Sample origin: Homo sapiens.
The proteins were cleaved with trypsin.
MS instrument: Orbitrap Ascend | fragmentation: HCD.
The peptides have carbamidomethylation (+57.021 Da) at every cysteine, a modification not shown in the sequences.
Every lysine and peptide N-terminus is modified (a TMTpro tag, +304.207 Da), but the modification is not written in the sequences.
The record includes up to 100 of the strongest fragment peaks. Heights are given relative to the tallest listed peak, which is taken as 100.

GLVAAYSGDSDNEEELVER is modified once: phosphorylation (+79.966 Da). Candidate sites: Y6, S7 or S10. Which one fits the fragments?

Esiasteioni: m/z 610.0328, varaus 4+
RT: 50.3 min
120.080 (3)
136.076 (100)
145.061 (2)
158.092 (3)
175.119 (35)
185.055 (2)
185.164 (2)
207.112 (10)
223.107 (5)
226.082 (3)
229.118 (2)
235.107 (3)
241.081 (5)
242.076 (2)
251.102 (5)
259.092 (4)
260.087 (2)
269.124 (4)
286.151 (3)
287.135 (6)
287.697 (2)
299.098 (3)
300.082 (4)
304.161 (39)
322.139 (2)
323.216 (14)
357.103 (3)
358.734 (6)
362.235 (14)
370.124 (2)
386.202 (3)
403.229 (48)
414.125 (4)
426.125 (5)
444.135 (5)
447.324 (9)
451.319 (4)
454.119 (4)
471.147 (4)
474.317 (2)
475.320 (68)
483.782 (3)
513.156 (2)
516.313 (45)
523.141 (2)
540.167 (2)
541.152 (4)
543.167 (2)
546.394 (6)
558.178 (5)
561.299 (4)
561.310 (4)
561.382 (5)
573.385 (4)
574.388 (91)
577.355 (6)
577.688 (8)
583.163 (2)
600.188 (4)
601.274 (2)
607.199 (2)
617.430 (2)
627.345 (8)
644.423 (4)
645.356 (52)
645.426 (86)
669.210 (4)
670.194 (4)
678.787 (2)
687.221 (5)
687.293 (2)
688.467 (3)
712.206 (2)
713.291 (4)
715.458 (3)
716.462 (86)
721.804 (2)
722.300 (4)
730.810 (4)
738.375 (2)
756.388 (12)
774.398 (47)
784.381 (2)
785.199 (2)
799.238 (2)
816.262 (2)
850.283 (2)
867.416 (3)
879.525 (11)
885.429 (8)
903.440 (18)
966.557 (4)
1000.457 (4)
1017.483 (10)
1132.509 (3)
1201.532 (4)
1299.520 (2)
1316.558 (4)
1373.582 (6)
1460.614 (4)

A modification at S10 accounts for b7 at 966.557 and y10 at 1299.520, whereas one at S7 does not. Judged by b6 at 879.525, b7 at 966.557 and y10 at 1299.520, the fit is to S10 and not to Y6. Answer: S10 (GLVAAYSGDS[+79.9663]DNEEELVER).

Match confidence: secure, 99%
Annotation: immonium Y at 136.076, int(SG) at 145.061, y1-NH3 at 158.092, y1 at 175.119, int(AY-CO) at 207.112, int(YS-CO) at 223.107, int(VE) at 229.118, int(AY) at 235.107, int(EE-H2O) at 241.081, int(SGD-H2O) at 242.076, int(YS) at 251.102, int(EE) at 259.092, int(SGD) at 260.087, y2-H2O at 286.151, y2-NH3 at 287.135, y2 at 304.161, int(AYS) at 322.139, b1 at 362.235, y3-NH3 at 386.202, y3 at 403.229, a2 at 447.324, b2 at 475.320, y4 at 516.313, a3 at 546.394, b3 at 574.388, y10-H3PO4^2 at 601.274, a4 at 617.430, y5-H2O at 627.345, y5 at 645.356, b4 at 645.426, y12-H3PO4^2 at 687.293, a5 at 688.467, b5 at 716.462, y13-H3PO4^2 at 730.810, y6-H2O at 756.388, y6 at 774.398, b6 at 879.525, y7-H2O at 885.429, y7 at 903.440, b7 at 966.557, y8-NH3 at 1000.457, y8 at 1017.483, y9 at 1132.509, y10-H3PO4 at 1201.532, y10 at 1299.520, y11-H3PO4 at 1316.558, y12-H3PO4 at 1373.582, y13-H3PO4 at 1460.614